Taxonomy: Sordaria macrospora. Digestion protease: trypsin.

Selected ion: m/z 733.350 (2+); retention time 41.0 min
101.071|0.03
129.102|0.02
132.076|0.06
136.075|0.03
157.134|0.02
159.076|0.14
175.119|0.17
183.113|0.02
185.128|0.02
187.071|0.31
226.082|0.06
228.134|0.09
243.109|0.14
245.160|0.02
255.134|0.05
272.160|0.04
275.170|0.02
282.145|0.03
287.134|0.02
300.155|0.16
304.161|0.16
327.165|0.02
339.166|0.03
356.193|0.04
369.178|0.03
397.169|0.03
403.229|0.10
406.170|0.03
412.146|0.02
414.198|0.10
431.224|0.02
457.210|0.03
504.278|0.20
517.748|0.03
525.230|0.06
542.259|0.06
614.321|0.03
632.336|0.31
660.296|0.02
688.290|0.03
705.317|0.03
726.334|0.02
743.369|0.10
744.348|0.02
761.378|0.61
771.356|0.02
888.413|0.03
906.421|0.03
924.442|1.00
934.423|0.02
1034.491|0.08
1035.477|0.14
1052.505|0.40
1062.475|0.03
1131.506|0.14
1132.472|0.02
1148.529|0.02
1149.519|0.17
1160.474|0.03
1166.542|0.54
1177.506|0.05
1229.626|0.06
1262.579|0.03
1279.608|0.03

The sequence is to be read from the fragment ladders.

Charge 2+ and m/z 733.350 put the neutral mass of the precursor at 1464.685 Da.

y fragments, read from the C-terminus, starting with one water and one proton (19.018):
y1 175.119: +156.101 = R
y2 304.161: +129.042 = E
y3 403.229: +99.068 = V
y4 504.278: +101.049 = T
y5 632.336: +128.058 = Q
y6 761.378: +129.042 = E
y7 924.442: +163.064 = Y
y8 1052.505: +128.063 = Q
y9 1166.542: +114.037 = N
Last y ion to whole peptide (MH+): 299.15 = possibly L/I + W

b series read N-terminus first; origin at a proton (1.007):
b ion 187.071: +186.064 = possibly W, or A + D, or E + G
b ion 300.155: +113.084 = L/I
b ion 414.198: +114.043 = N
b ion 542.259: +128.061 = Q
b ion 705.317: +163.058 = Y

Combined: <gap 186.064>LNQYEQTVER. These steps give only the mass of each gap. L stands for leucine or isoleucine, which have the same mass.

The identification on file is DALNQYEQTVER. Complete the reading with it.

Gap 186.064 -> DA (186.064)
The whole peptide comes to 1464.684 Da, against 1464.685 measured.

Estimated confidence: very strong
Labelled peaks: 101.07 (imm(Q)); 136.08 (imm(Y)); 157.13 (int AL-CO); 159.08 (a2); 175.12 (y1); 185.13 (int AL); 187.07 (b2); 228.13 (int LN); 243.11 (int NQ); 272.16 (a3); 282.15 (b3-H2O); 287.13 (y2-NH3); 300.16 (b3); 304.16 (y2); 356.19 (int LNQ); 397.17 (b4-NH3); 403.23 (y3); 406.17 (int NQY); 414.20 (b4); 504.28 (y4); 517.75 (y8-H2O²⁺); 525.23 (b5-NH3); 542.26 (b5); 614.32 (y5-H2O); 632.34 (y5); 688.29 (b6-NH3); 705.32 (b6); 743.37 (y6-H2O); 744.35 (y6-NH3); 761.38 (y6); 924.44 (y7); 1034.49 (y8-H2O); 1035.48 (y8-NH3); 1052.51 (y8); 1148.53 (y9-H2O); 1149.52 (y9-NH3); 1166.54 (y9)